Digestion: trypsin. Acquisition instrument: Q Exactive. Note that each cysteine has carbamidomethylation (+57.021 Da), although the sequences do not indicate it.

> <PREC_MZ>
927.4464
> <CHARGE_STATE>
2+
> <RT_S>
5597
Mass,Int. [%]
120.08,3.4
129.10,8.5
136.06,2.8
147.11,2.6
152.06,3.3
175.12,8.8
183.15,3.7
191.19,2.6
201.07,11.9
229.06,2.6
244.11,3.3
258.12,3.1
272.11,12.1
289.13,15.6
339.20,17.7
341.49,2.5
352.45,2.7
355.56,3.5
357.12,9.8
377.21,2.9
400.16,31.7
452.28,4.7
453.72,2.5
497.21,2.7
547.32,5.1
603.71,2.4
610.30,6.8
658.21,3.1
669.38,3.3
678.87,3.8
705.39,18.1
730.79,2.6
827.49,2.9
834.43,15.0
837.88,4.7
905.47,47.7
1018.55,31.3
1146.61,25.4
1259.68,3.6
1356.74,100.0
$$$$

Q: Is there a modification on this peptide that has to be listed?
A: Modified: yes (phosphorylation on S2).

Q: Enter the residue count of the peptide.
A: It contains 17 residues.

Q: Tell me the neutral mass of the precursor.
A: 1852.878 Da, found by subtracting 1.00728 from the m/z and multiplying the difference by 2.

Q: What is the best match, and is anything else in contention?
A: AS[Phospho]MQPIQIAEGTGITTR
Confidence: 0.99

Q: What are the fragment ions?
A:
- 175.12: y1
- 272.11: b3-H3PO4
- 339.20: internal QPI
- 377.21: y3
- 400.16: b4-H3PO4
- 452.28: internal PIQI
- 497.21: b5-H3PO4
- 547.32: y5
- 610.30: b6-H3PO4
- 678.87: y13(2+)
- 705.39: y7
- 834.43: y8
- 905.47: y9
- 1018.55: y10
- 1146.61: y11
- 1356.74: y13

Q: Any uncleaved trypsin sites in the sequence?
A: Missed sites: 0.